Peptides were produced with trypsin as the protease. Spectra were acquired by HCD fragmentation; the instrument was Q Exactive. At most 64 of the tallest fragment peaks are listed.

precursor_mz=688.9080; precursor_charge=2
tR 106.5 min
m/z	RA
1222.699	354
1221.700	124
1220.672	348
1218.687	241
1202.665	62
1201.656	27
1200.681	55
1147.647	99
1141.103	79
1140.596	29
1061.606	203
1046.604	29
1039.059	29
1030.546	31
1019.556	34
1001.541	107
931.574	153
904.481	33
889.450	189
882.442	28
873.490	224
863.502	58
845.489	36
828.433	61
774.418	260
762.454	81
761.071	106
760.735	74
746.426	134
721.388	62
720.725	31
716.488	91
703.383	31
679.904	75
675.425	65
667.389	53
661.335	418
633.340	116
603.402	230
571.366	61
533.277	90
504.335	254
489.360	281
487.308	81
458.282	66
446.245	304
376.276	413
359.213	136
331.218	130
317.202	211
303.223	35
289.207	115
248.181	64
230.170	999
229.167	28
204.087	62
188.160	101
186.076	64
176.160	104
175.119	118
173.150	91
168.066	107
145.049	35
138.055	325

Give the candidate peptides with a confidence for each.
(tmt)-TDSQIVQK(tmt) (high)

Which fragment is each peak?
- cleaved tag, 230.170
- b4, 661.335
- y1, 376.276
- b2, 446.245
- b5, 774.418
- y2, 504.335
- y3, 603.402
- b6, 873.490
- y6, 931.574
- a5, 746.426
- b1, 331.218
- a4, 633.340
- b7, 1001.541
- y4, 716.488
- b3, 533.277
- y2-NH3, 487.308
- precursor-H2O^2, 679.904
- a6, 845.489
- a1, 303.223
- y7, 1046.604

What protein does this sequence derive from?
Apoptotic chromatin condensation inducer in the nucleus (ACIN1, Q9UKV3), residues 1230 to 1237.